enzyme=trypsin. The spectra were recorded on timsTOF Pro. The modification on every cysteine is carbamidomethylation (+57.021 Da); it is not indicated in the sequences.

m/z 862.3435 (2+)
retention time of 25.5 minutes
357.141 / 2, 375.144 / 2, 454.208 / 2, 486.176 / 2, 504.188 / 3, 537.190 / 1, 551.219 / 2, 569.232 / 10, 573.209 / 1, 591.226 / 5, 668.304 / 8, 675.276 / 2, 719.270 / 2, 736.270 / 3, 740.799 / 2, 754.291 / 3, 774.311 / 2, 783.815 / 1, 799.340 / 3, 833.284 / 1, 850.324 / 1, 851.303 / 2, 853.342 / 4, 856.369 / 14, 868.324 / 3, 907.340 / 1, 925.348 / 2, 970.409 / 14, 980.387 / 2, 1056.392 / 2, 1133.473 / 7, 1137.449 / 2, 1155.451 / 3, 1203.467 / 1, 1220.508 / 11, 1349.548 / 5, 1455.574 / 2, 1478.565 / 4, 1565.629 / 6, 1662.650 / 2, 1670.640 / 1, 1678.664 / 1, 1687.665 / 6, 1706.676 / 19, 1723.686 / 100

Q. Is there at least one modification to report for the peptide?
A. Nope.

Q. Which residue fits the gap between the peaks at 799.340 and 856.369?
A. gap=57.029; residue=glycine (G); residue mass=57.021

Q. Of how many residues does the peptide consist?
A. It contains 15 residues.

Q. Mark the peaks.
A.
precursor: 1723.69
y8: 970.41
y7: 856.37
y10: 1220.51
y4: 569.23
y5: 668.30
y9: 1133.47
y13: 1565.63
b6: 591.23
y11: 1349.55
precursor-H2O 2+: 853.34
y12: 1478.57
b5: 504.19
b7-H2O: 736.27
b8: 868.32
b11: 1155.45
y6: 799.34
b7: 754.29
b11-H2O: 1137.45
b8-NH3: 851.30
y13-H2O 2+: 774.31
b5-H2O: 486.18
b10: 1056.39
b4: 375.14
y4-H2O: 551.22
b4-H2O: 357.14
y3: 454.21
b9: 925.35
y11 2+: 675.28
b6-H2O: 573.21
y10-NH3: 1203.47
b9-H2O: 907.34
b8-H2O: 850.32

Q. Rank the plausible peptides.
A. GTSEESYNGMVDCFK
Probability: 0.99
Other contenders: nothing close

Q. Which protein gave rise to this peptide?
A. Uncharacterized protein (PDIGIT_LOCUS774, A0A9W4U3M2), residues 45 to 59.

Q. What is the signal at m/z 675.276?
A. The peak at m/z 675.276 comes from y11 2+, that is, the last 11 residues (ESYNGMVDCFK), charge 2+.

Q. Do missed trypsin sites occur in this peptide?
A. No site was missed.

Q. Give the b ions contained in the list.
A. b4, b5, b6, b7, b8, b9, b10 and b11.